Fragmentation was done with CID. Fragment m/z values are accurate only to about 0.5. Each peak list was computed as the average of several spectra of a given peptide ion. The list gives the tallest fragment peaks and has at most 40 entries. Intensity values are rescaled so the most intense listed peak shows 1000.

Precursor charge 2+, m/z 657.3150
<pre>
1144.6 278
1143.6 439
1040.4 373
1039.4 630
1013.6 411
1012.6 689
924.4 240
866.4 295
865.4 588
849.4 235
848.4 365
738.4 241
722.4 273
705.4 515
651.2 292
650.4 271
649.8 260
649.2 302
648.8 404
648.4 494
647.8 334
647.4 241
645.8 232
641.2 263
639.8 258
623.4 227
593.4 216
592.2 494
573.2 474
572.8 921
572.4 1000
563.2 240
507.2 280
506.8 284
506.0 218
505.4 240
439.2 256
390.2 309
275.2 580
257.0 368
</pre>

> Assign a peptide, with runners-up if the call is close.
AVMFC[+57.0215]LSDDKK - near certain

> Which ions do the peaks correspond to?
275.2 [y(2)], 390.2 [y(3)], 505.4 [y(4)], 506.8 [y(8)²⁺], 572.4 [y(9)²⁺], 592.2 [y(5)], 648.4 [precursor-H2O²⁺], 705.4 [y(6)], 722.4 [b(6)], 865.4 [y(7)], 866.4 [y(7) isotope], 924.4 [b(8)], 1012.6 [y(8)], 1013.6 [y(8) isotope], 1039.4 [b(9)], 1040.4 [b(9) isotope], 1143.6 [y(9)], 1144.6 [y(9) isotope]

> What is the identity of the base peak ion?
m/z 572.4, ion y(9)²⁺, the last 9 residues (MFCLSDDKK), charge 2+.

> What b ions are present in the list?
b6, b8 and b9.